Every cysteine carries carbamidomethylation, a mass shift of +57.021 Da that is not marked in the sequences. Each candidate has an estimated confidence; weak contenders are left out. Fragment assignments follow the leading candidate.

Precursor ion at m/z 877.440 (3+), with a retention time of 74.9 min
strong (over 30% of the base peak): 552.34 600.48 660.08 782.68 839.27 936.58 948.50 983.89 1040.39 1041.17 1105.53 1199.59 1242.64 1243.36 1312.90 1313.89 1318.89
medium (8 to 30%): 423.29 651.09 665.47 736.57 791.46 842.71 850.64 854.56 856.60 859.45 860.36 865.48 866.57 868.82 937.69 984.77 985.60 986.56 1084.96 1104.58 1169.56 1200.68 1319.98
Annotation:
y3 +EFK	423.29
y4 +E	552.34
y5 +L	665.47
y6 +A	736.57
y7 +E	865.48
y8 +A	936.58
y12	1318.89
y12^2	660.08
b8	985.60
b10 +VD	1199.59
b10^2	600.48
b11 +L	1312.90
b14^2 +PAT	791.46
b18^2	983.89
b19^2 +L	1040.39
b20^2 +E	1104.58
b21^2 +E	1169.56
b22^2 +F	1242.64
y12-18^2	651.09
b7-18	854.56
b15-18^2	839.27
y7 13C	866.57
y8 13C	937.69
b8 13C	986.56
b10 13C	1200.68
b11 13C	1313.89
y12 13C	1319.98
Suggested sequence: [Delta:H(2)C(2)]-EERMENGIVDLPATLAEALEEFK
Probability correct: 0.70

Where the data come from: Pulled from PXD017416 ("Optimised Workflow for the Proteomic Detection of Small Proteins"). Sample species: Bacillus subtilis subsp. subtilis str. 168. Digestion protease: trypsin. How were the ions fragmented? By CID. Fragment tolerance: 0.5 m/z.